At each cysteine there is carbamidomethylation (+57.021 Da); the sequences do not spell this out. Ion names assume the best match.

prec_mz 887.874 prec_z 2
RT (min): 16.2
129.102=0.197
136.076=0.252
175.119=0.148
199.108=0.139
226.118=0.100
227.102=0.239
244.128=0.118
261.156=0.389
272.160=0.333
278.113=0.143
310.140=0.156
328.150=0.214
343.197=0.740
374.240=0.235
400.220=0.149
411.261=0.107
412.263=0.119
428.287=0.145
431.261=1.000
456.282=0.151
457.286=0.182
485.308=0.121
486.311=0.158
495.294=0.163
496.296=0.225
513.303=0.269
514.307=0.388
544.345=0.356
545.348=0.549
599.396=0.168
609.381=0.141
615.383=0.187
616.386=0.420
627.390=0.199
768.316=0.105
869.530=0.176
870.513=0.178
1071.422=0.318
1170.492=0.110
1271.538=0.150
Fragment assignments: 1071.42 [y9] | 136.08 [immonium Y] | 1271.54 [y11] | 175.12 [y1] | 278.11 [b2] | 1170.49 [b10] | 768.32 [y6]
Candidate: YNPETVSTDYDEADR
Assignment confidence: 0.90
Mods: none
Monoisotopic mass: 1773.7330 Da
Intensity explained: 13%
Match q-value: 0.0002
From protein: Multifunctional protein URA2 (URA2, P07259)
Location: 1021-1035
Protein's organism: Saccharomyces cerevisiae
Neutral mass: 1773.733 Da
Residues the ladder does not order: Y1-N2, P3-E4, T5-V6, S7-D9, D11-D14

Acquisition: The sample was taken from Saccharomyces cerevisiae. Yeast grown in YPD to OD600 1.0; bead-beater lysis; anti-FLAG or IgG bead pull-down of tagged bait; on-bead reduction, alkylation, trypsin digestion; C18 desalting; nanoLC (PepMap C18, 70 min gradient) on Q Exactive HF, DDA; Proteome Discoverer search with phosphosites. Conditions of this sample: material: affinity-purified protein complexes from cell lysate; medium: YPD rich medium; time: grown to OD600 1.0; extract: anti-FLAG or IgG bead affinity purification, on-bead trypsin digest. The peptides result from digestion with trypsin. Fragmentation was carried out by HCD, with Q Exactive HF as the instrument.